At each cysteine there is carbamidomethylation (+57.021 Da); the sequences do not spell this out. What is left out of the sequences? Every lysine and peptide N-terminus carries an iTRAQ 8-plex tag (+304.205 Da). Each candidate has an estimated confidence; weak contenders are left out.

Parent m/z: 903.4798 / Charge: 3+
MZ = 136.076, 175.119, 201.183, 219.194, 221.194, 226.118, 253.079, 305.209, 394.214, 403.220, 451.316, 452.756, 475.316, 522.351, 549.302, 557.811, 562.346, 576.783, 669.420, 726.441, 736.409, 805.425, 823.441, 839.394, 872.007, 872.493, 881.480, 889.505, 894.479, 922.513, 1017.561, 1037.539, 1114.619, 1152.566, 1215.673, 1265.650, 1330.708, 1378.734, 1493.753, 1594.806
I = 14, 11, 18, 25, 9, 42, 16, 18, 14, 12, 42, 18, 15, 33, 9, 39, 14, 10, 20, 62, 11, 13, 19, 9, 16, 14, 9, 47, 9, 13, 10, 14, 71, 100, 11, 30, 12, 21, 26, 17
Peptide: GLSSSSVDDILDTPQYGFAK (99%)
Error: +0.4 ppm; Matched intensity: 79%; Bonds covered: 17 of 19; From protein: Uncharacterized protein (PHATRDRAFT_54686, B7G2A6); Residues: 356-375; Taxon: Phaeodactylum tricornutum; Measured neutral mass: 2707.418 Da; Order taken from the database: G1-L2
Ions assigned: y1 451.316; y2 522.351; y3 669.420; y4 726.441; y5 889.505; y6 1017.561; y7 1114.619; y7^2+ 557.811; y8 1215.673; y9 1330.708; b2 475.316; b3 562.346; b5 736.409; b6 823.441; b7 922.513; b8 1037.539; b9 1152.566; b10 1265.650; b11 1378.734; b12 1493.753; b13 1594.806; y7-NH3^2+ 549.302; b6-H2O 805.425; int. PQ 226.118; imm Y 136.076; whole tag 305.209

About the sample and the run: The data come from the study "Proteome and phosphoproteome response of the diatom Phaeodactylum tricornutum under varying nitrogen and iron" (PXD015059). The sample was prepared from Phaeodactylum tricornutum. Experimental condition: material: cells. Digestion protease: trypsin. The mass spectrometer was LTQ Orbitrap Velos.